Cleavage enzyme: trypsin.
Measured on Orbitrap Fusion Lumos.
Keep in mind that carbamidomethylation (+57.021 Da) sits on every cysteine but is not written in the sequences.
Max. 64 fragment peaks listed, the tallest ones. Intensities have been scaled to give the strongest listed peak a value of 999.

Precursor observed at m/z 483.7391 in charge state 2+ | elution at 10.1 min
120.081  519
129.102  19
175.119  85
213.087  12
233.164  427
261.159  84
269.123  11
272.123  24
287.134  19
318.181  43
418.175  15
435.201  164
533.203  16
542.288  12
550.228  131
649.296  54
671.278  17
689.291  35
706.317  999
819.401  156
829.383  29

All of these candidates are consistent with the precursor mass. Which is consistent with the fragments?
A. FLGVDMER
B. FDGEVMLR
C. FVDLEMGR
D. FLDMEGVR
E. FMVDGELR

A, sequence FLGVDMER. Series b and y, matched ions: 8 for A, 2 for B, 2 for C, 4 for D and 3 for E.

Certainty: 0.99
Fragment assignments: 706.317 is y6, 120.081 is Imm-F, 233.164 is a2, 435.201 is y3, 819.401 is y7, 550.228 is y4, 175.119 is y1, 261.159 is b2, 649.296 is y5, 318.181 is b3, 689.291 is y6-17, 272.123 is int(GVD), 287.134 is y2-17, 533.203 is y4-17, 418.175 is y3-17